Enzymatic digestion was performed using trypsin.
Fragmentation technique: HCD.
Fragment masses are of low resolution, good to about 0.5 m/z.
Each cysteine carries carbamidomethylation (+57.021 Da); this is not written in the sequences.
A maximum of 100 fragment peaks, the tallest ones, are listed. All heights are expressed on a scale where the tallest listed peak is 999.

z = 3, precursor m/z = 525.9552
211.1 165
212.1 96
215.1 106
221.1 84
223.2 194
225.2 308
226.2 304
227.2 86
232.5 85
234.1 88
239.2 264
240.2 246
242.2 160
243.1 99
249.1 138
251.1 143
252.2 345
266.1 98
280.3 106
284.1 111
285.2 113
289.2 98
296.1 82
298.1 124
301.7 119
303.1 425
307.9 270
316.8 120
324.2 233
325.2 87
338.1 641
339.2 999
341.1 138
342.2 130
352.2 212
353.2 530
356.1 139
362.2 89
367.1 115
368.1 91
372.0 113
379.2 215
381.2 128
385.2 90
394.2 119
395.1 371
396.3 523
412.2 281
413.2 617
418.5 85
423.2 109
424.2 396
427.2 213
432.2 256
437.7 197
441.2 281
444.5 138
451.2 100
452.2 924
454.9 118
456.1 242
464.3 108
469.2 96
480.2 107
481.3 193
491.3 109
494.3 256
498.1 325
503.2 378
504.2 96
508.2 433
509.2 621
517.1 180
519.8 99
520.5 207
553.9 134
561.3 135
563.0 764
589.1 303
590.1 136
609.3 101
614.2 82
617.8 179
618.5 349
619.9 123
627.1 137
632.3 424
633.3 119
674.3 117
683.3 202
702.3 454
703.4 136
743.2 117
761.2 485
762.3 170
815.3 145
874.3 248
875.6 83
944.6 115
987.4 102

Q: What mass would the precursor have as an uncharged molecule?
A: 1574.844 Da, i.e. (m/z − 1.00728) × 3.

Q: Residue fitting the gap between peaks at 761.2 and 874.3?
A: Difference 113.1, in line with leucine or isoleucine (L/I) (residue mass 113.1).

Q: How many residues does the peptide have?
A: 13 residues in total.

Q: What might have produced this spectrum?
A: (pyro)-QVLQHIIEEAEKR [very strong, 99%]

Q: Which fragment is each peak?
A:
- 211.1: b2
- 252.2: y4^2
- 296.1: a3
- 303.1: y2
- 324.2: b3
- 381.2: y6^2
- 432.2: y3
- 437.7: y7^2
- 452.2: b4
- 494.3: y8^2
- 503.2: y4
- 504.2: y4 iso1
- 563.0: y9^2
- 589.1: b5
- 590.1: b5 iso1
- 627.1: y10^2
- 632.3: y5
- 633.3: y5 iso1
- 683.3: y11^2
- 702.3: b6
- 703.4: b6 iso1
- 761.2: y6
- 762.3: y6 iso1
- 815.3: b7
- 874.3: y7
- 944.6: b8
- 987.4: y8

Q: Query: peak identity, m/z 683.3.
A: That peak, m/z 683.3, is y11^2: the last 11 residues (LQHIIEEAEKR), charge 2+.

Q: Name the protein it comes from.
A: Uncharacterized N-acetyltransferase YsnE (ysnE, P94562), residues 90 to 102.